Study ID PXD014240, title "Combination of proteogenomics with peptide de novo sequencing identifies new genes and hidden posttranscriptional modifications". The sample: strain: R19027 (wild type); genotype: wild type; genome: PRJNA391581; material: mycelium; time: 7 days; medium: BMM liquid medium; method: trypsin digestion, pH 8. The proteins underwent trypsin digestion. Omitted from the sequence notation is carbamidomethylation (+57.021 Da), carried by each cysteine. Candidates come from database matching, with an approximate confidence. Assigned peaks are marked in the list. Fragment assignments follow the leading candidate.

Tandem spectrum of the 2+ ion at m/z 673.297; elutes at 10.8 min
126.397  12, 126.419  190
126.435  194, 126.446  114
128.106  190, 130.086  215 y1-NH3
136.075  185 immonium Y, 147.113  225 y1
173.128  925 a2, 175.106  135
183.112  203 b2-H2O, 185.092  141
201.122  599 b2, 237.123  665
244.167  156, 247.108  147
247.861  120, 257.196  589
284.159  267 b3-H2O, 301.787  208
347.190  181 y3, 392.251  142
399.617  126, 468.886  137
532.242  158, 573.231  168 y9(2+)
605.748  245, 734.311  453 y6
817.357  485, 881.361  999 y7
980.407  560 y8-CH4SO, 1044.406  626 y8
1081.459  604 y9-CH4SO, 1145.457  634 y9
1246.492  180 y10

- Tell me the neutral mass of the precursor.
  That works out to 1344.579 Da: (m/z − 1.00728) × 2.

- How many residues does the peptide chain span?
  It contains 11 residues.

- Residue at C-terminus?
  Lysine, written K.

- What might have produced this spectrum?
  VTTYM[Oxidation]EEEAEK
Chance of being right: 99%
Close rivals: none

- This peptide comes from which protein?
  Glutamate decarboxylase (SMACR_12755, A0A8S8ZNC3), residues 90 to 100.

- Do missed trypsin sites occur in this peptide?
  Zero missed sites.